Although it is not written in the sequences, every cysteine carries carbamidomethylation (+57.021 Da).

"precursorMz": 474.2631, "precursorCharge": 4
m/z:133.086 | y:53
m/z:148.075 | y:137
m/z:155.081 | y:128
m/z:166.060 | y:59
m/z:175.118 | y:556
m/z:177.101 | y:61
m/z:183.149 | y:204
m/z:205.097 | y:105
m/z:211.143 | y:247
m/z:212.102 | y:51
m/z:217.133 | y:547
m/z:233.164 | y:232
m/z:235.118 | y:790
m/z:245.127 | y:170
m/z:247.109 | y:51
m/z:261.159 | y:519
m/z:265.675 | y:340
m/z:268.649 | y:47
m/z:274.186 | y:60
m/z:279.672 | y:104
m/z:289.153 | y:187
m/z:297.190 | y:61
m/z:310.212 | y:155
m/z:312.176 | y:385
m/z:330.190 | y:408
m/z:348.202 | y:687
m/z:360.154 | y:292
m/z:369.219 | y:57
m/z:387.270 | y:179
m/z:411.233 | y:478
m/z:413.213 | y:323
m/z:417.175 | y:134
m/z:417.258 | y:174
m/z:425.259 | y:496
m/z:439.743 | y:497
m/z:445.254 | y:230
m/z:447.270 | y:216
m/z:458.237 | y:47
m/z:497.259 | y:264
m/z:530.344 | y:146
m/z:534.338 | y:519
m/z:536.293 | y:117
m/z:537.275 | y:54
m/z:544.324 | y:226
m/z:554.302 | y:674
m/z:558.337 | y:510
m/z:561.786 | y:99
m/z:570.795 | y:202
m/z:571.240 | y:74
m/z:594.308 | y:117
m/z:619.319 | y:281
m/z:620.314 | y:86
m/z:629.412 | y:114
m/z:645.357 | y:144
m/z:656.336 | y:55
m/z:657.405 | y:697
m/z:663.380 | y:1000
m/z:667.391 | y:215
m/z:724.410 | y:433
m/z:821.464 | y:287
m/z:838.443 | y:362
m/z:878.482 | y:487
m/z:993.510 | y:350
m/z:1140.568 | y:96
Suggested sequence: IPHPLVPFDGPGLELHR
Confidence: very strong
Calculated monoisotopic mass: 1893.0261 Da; Precursor error: -1.5 ppm; Intensity explained: 74%; Stretches of unproven order: I1-P2
Ion assignments: 175.118: y1, 312.176: y2, 425.259: y3, 554.302: y4, 667.391: y5, 724.410: y6, 821.464: y7, 411.233: y7++, 878.482: y8, 439.743: y8++, 993.510: y9, 497.259: y9++, 1140.568: y10, 570.795: y10++, 619.319: y11++, 413.213: y11+++, 211.143: b2, 348.202: b3, 445.254: b4, 558.337: b5, 279.672: b5++, 657.405: b6, 536.293: y4-H2O, 537.275: y4-NH3, 268.649: y4-H2O++, 561.786: y10-H2O++, 330.190: b3-H2O, 183.149: a2, 417.258: a4, 530.344: a5, 629.412: a6, 155.081: internal-GP, 212.102: internal-GPG, 217.133: internal-PF-CO, 235.118: internal-PH, 245.127: internal-PF, 310.212: internal-PLV, 360.154: internal-PFD, 417.175: internal-PFDG, 447.270: internal-HPLV, 544.324: internal-PHPLV

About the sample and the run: The biological source of the sample is Homo sapiens. Proteins were digested with trypsin. Which fragmentation method? HCD.